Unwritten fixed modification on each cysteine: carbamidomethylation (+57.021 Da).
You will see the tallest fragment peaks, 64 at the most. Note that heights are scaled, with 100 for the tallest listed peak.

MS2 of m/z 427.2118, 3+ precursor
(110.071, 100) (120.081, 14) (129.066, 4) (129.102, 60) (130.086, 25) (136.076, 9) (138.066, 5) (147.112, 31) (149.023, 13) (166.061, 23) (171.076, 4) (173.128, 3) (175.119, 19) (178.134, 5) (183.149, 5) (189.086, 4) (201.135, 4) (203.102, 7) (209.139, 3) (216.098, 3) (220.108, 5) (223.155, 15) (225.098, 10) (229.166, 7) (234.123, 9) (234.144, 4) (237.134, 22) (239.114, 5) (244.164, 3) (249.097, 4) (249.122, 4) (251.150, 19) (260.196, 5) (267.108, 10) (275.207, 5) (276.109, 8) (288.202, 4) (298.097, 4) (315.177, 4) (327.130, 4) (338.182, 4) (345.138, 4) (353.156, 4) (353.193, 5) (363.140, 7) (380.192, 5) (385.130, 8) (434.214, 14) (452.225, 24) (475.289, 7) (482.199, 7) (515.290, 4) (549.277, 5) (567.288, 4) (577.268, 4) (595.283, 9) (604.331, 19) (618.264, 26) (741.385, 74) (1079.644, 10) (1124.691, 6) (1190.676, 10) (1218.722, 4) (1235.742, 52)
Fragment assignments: 147.11 y1 +K, 234.14 y2 +S, 618.26 y5 +SCH, 237.13 b2 +VH, 338.18 b3 +T, 452.23 b4 +N, 549.28 b5 +P, 129.10 y1-H2O, 130.09 y1-NH3, 353.19 y3-H2O, 434.21 b4-H2O, 209.14 a2, 353.16 internal HTN, 385.13 internal SCH, 110.07 immonium H
Candidates:
- VHTNPISCHSK [confident]
Modifications: only the fixed ones | Chemical formula: C53H86N18O17S | Theoretical neutral mass: 1278.6139 Da | Precursor mass error: -0.3 ppm | Intensity explained: 41% | Backbone bonds with an ion: 7 of 10 | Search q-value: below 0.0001 | Observed mass: 1278.614 Da | Stretches of unproven order: V1-H2, S7-H9

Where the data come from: The material is from Schistosoma mansoni. Experimental condition: material: male head; time: adult, 45 days after mouse infection; sex: male. The peptides come from proteins digested with trypsin.